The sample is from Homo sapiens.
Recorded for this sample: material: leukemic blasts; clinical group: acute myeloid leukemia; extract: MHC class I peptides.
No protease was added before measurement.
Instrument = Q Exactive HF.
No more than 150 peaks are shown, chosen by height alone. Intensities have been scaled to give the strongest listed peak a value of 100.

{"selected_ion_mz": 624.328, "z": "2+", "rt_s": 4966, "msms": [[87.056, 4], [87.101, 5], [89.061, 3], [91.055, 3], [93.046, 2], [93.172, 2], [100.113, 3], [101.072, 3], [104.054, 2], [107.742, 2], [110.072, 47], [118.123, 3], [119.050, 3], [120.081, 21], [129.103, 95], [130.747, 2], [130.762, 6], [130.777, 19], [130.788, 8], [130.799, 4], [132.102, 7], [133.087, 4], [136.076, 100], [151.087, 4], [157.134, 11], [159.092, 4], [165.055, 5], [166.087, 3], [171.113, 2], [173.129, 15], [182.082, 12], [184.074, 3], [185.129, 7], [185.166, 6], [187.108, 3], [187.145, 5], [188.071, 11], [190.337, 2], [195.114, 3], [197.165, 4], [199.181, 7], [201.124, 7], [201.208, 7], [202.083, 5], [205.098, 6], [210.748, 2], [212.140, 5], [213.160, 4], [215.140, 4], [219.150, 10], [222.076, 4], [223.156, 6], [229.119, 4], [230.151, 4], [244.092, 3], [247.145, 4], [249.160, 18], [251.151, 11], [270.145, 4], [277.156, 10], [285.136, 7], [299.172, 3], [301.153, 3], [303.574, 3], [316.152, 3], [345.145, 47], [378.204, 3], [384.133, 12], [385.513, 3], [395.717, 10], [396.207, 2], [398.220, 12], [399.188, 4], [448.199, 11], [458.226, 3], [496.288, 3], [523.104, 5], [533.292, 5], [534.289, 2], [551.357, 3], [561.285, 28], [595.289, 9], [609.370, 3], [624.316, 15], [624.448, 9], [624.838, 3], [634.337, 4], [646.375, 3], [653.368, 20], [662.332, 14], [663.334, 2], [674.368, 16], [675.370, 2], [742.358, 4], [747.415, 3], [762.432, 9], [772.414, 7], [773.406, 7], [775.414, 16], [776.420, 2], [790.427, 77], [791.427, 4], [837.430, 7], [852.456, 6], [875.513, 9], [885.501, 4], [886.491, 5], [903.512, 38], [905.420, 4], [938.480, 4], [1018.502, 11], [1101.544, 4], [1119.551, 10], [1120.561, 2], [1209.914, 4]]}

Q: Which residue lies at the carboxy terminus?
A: Y (tyrosine).

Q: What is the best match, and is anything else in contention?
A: KTLYFHIYY
Posterior probability: 0.99

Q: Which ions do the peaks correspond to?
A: 110.072 imm(H), 120.081 imm(F), 136.076 imm(Y), 182.082 y1+, 187.145 int TL-CO, 212.140 b2-H2O+, 215.140 int TL, 223.156 int HI-CO, 230.151 b2+, 249.160 int LY-CO, 251.151 int HI, 277.156 int LY, 285.136 int FH, 345.145 y2+, 378.204 int TLY, 395.717 b6++, 398.220 int FHI, 448.199 int YFH, 458.226 y3+, 561.285 int LYFH, 595.289 y4+, 653.368 b5+, 742.358 y5+, 762.432 a6+, 772.414 b6-H2O+, 773.406 b6-NH3+, 790.427 b6+, 791.427 b6+ isotope, 875.513 a7+, 885.501 b7-H2O+, 886.491 b7-NH3+, 903.512 b7+, 905.420 y6+, 1018.502 y7+, 1101.544 y8-H2O+, 1119.551 y8+, 1120.561 y8+ isotope